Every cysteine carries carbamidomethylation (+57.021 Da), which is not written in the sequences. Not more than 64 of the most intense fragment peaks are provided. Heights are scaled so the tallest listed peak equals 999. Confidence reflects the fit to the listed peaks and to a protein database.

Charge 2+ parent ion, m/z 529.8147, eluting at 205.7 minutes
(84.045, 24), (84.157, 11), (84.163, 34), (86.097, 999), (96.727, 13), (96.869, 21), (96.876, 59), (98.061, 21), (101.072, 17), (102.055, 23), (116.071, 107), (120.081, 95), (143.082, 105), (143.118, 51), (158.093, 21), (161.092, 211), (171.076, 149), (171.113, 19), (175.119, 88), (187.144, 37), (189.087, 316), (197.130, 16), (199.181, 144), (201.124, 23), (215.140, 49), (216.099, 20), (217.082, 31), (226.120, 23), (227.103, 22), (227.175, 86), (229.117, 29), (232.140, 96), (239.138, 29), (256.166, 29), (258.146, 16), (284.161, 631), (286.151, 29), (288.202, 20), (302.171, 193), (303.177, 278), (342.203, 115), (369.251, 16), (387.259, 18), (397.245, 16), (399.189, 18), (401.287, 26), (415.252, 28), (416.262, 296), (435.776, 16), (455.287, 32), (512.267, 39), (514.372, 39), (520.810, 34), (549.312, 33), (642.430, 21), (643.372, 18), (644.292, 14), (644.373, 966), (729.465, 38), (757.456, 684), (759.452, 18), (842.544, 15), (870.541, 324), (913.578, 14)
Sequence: STLLDLIAGR (0.99)
Theoretical neutral mass: 1057.6132 Da | Backbone bonds with an ion: 7 of 9 | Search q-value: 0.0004 | Neutral mass: 1057.615 Da
Peak assignments: Imm-L/I 86.097 | y1-NH3 158.093 | a2 161.092 | b2-H2O 171.076 | y1 175.119 | int(TL-CO) 187.144 | b2 189.087 | int(TL-H2O) 197.130 | int(LL-CO) 199.181 | int(LD-CO) 201.124 | int(TL) 215.140 | int(LL) 227.175 | int(LD) 229.117 | y2 232.140 | b3-H2O 284.161 | y3-NH3 286.151 | b3 302.171 | y3 303.177 | int(LLD) 342.203 | a4 387.259 | b4-H2O 397.245 | b4 415.252 | y4 416.262 | y8^2 435.776 | int(LLDL) 455.287 | b5-H2O 512.267 | p-H2O^2 520.810 | b6 643.372 | y6 644.373 | y7 757.456 | y8 870.541

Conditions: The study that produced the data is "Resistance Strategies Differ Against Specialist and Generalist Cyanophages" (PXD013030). Sample conditions: organism: Synechococcus; treatment: cyanophage infection. The digest was prepared with trypsin. Fragmentation by HCD; spectra measured on Q Exactive.